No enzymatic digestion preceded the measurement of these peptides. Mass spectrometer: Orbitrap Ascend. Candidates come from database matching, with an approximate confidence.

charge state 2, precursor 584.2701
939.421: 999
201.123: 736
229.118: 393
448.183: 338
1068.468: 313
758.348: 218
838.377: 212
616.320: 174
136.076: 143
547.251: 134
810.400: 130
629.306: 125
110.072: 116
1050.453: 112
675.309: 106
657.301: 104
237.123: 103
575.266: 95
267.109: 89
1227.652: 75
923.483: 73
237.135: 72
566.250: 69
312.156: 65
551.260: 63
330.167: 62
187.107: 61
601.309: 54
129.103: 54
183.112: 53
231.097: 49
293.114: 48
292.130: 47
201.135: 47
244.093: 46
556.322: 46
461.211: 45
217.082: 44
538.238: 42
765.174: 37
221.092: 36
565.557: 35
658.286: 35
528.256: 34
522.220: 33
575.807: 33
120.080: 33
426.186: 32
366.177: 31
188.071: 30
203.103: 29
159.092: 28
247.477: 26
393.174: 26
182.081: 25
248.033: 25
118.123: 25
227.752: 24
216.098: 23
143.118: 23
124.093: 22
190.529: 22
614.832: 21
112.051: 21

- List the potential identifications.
  VETYQVHEY
Reliability: 99%
Alternative assignments: -

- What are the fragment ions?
  182.081 = y1, 448.183 = y3, 547.251 = y4, 675.309 = y5, 838.377 = y6, 939.421 = y7, 1068.468 = y8, 229.118 = b2, 330.167 = b3, 293.114 = y2-H2O, 657.301 = y5-H2O, 658.286 = y5-NH3, 461.211 = y7-H2O++, 1050.453 = y8-H2O, 312.156 = b3-H2O, 201.123 = a2, 575.266 = prec-H2O++, 203.103 = internal ET-CO, 231.097 = internal ET, 237.135 = internal VH, 267.109 = internal HE, 292.130 = internal YQ, 366.177 = internal VHE, 393.174 = internal TYQ, 522.220 = internal ETYQ, 528.256 = internal YQVH, 110.072 = imm(H), 136.076 = imm(Y)

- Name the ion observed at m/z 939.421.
  That's y7 at m/z 939.421, in other words the last 7 residues (TYQVHEY), charge 1+.

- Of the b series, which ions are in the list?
  b2 and b3.